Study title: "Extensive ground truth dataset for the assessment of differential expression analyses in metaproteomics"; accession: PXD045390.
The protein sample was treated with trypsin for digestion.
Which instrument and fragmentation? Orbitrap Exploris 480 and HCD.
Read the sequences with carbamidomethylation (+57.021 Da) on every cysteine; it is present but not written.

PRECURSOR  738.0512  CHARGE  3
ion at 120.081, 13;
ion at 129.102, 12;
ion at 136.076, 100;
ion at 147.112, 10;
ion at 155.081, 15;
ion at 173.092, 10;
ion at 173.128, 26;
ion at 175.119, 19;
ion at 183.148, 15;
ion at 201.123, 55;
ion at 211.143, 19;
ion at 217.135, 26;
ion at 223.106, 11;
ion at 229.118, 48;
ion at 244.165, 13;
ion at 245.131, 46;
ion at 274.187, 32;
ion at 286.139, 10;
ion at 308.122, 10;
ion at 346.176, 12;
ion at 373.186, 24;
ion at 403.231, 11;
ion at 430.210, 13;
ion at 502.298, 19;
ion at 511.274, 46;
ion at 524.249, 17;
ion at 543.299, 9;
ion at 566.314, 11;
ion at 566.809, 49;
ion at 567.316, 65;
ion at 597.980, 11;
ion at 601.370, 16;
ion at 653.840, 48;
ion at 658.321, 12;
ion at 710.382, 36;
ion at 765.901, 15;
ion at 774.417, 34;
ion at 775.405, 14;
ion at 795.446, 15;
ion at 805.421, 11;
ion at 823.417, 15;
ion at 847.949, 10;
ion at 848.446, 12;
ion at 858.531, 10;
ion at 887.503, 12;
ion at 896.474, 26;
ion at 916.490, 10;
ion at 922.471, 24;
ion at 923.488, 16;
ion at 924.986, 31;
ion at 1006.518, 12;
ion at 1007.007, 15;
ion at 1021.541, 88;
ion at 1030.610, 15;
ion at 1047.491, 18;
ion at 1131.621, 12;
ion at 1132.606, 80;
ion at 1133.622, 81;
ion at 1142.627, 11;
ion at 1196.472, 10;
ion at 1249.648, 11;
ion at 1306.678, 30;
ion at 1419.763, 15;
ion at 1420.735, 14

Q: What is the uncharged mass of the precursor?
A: The neutral mass is 2211.132 Da, from (m/z − 1.00728) × 3.

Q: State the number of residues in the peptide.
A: Length: 20 residues.

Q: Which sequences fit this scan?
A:
1. ISYGPFQLGDLPEGHVVEVR - almost certain

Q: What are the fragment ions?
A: 120.081 is imm(F); 136.076 is imm(Y); 155.081 is int. GP; 173.128 is a2; 175.119 is y1; 183.148 is int. LP-CO; 201.123 is b2; 211.143 is int. LP; 217.135 is int. PF-CO; 229.118 is int. DL; 245.131 is int. PF; 274.187 is y2; 286.139 is int. LGD; 308.122 is int. SYG; 346.176 is b3-H2O; 373.186 is int. PFQ; 403.231 is y3; 430.210 is int. GPFQ; 502.298 is y4; 511.274 is y9²⁺; 601.370 is y5; 653.840 is y12²⁺; 658.321 is int. PFQLGD; 710.382 is y13²⁺; 765.901 is y14-NH3²⁺; 774.417 is y14²⁺; 795.446 is y7; 847.949 is y15²⁺; 848.446 is y15²⁺ isotope; 896.474 is y16²⁺; 924.986 is y17²⁺; 1006.518 is y18²⁺; 1021.541 is y9; 1249.648 is y11; 1306.678 is y12; 1419.763 is y13

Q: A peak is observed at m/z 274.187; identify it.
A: m/z 274.187 corresponds to y2, i.e. the last 2 residues (VR), charge 1+.

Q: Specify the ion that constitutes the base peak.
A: m/z 136.076, ion imm(Y), the immonium ion of tyrosine.